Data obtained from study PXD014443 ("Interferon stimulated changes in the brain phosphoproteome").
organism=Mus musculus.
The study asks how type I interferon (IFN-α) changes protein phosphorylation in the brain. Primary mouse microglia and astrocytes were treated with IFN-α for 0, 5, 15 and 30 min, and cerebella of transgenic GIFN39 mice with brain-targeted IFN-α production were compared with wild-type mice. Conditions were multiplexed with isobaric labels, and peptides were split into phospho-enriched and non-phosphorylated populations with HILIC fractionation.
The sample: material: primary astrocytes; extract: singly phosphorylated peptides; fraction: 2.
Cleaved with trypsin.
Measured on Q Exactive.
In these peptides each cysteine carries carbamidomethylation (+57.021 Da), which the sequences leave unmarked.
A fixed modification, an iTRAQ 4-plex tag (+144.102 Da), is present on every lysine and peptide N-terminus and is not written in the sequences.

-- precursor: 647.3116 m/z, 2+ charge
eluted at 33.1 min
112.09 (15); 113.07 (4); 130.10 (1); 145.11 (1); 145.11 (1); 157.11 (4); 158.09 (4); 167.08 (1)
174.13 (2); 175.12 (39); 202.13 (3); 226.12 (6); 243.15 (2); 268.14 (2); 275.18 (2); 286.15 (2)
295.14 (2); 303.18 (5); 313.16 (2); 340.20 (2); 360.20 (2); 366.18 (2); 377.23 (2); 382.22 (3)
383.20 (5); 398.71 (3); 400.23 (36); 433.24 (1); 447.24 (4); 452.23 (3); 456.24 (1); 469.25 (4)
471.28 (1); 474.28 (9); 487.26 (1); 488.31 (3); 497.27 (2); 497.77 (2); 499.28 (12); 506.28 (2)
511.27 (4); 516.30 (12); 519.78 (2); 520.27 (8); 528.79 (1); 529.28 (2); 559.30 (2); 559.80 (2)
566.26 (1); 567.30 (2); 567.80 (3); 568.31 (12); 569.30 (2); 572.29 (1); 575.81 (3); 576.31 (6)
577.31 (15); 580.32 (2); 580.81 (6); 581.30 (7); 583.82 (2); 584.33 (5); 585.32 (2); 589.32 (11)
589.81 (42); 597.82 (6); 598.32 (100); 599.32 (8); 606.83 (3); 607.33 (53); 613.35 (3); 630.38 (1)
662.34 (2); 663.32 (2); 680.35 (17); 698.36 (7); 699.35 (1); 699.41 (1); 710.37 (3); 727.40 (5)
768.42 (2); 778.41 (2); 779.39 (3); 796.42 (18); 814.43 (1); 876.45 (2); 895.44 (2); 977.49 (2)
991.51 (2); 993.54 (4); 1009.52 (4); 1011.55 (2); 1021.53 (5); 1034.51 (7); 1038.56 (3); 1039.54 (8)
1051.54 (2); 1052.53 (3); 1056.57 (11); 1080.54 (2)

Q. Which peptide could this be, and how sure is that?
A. GTGRPNS(+79.97)PQR (99%)

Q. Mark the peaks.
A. imm R-NH3 112.09 | whole tag 145.11 | y(1)-H2O+ 157.11 | y(1)-NH3+ 158.09 | a(1)+ 174.13 | y(1)+ 175.12 | b(1)+ 202.13 | int PQ 226.12 | a(2)+ 275.18 | y(2)-NH3+ 286.15 | b(2)+ 303.18 | b(3)+ 360.20 | y(3)-H2O+ 382.22 | y(3)-NH3+ 383.20 | b(7)-H3PO4++ 398.71 | y(3)+ 400.23 | b(8)-H3PO4++ 447.24 | y(4)-H3PO4+ 469.25 | a(4)+ 488.31 | y(9)-H3PO4++ 497.77 | b(4)-NH3+ 499.28 | b(9)-H3PO4++ 511.27 | b(4)+ 516.30 | precursor-H3PO4++ 598.32 | b(5)+ 613.35 | y(6)-H3PO4+ 680.35 | b(6)-NH3+ 710.37 | b(6)+ 727.40 | b(7)-H3PO4+ 796.42 | b(9)-H3PO4+ 1021.53

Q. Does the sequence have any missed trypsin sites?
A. Missed sites: 0.

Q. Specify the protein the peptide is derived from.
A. CD2 antigen cytoplasmic tail-binding protein 2 (Cd2bp2, Q9CWK3), residues 190 to 199.

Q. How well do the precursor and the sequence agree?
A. m/z calculated: 647.3127. Resulting error: -1.7 ppm.